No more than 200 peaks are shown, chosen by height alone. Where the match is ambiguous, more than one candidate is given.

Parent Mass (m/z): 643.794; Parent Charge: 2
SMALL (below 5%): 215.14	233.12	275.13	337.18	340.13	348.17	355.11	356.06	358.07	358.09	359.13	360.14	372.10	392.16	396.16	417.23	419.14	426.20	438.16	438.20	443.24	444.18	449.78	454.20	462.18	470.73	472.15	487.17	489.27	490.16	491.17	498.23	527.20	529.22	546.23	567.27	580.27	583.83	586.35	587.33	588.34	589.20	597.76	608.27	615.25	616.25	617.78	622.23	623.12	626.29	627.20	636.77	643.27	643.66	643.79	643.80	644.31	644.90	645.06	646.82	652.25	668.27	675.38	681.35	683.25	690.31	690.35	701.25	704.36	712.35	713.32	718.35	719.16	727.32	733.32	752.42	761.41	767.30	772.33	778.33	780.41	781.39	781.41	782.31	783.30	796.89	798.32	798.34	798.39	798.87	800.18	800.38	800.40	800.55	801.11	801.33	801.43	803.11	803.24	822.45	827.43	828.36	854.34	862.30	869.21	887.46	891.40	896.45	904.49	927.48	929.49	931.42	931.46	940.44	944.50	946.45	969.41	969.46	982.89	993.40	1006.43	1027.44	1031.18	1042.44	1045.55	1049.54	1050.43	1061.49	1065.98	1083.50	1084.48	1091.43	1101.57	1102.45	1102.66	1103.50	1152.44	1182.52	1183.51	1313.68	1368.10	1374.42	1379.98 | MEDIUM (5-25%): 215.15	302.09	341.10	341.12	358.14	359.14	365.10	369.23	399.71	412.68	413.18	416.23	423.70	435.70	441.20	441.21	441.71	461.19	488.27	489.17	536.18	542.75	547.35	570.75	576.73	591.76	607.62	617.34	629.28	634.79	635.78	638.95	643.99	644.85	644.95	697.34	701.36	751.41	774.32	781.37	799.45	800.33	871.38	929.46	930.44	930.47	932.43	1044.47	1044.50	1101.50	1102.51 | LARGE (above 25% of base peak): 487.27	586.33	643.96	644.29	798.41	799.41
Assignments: y4 at 416.23, y5 at 487.27, y6 at 586.33, y7 at 701.36, y8 at 798.41, y8²⁺ at 399.71, y9 at 929.46, y10 at 1044.47, y11 at 1101.50, b4 at 358.14, b5 at 489.17, b7 at 701.25, b8 at 800.33, y8-H2O at 780.41, y8-NH3 at 781.39, y10-NH3 at 1027.44, y11-H2O at 1083.50, y11-NH3 at 1084.48, y11-NH3²⁺ at 542.75, b4-H2O at 340.13, b4-NH3 at 341.10, b5-NH3 at 472.15, b7-H2O at 683.25, b8-H2O at 782.31, b8-NH3 at 783.30, b9-NH3 at 854.34, a5 at 461.19, a8 at 772.33, precursor-H2O²⁺ at 634.79, precursor²⁺ at 643.80, b4 13C at 359.14, y4 13C at 417.23, y6 13C at 587.33, y6 13C2 at 588.34, y8-H2O 13C at 781.41, y8 13C at 799.41, y9 13C at 930.47, y11 13C at 1102.51
Likeliest peptide: NAGDMPDVAPSGR - 0.99
Mods: none
Calculated mass: 1285.5721 Da
Matched intensity: 41%
Bond coverage: 8 of 12
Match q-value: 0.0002
Precursor neutral mass: 1285.573 Da
Order not fixed by the main ion series: N1-A2, P10-R13

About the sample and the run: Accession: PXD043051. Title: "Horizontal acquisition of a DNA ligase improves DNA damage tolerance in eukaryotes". The sample was taken from Adineta vaga. The sample: material: whole animal soluble protein extract. Digested with trypsin. Acquisition was done on timsTOF Pro.